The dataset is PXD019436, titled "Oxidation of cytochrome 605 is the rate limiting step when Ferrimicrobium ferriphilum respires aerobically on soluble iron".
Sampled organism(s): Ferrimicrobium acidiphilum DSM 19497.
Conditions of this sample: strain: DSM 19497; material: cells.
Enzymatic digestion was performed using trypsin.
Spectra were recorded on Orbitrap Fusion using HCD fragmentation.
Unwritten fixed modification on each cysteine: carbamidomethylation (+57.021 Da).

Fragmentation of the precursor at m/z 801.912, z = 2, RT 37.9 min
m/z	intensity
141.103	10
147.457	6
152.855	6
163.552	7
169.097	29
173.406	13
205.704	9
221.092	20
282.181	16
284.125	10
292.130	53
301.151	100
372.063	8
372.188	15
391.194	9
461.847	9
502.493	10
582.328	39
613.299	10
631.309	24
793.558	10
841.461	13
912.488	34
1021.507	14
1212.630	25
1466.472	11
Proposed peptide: GYAVPSYSPVPLAPAN, 0.90
Monoisotopic mass: 1601.8090 Da
Matched intensity: 71%
Protein's organism: Ferrimicrobium acidiphilum
Measured neutral mass: 1601.809 Da
Peak assignments:
y3: 301.151
y4: 372.188
y6: 582.328
y12: 1212.630
b2: 221.092
b3: 292.130
b4: 391.194
b10: 1021.507
y3-17: 284.125
int AP-28: 141.103
int AP: 169.097
int PLA: 282.181
int PSYSPV: 631.309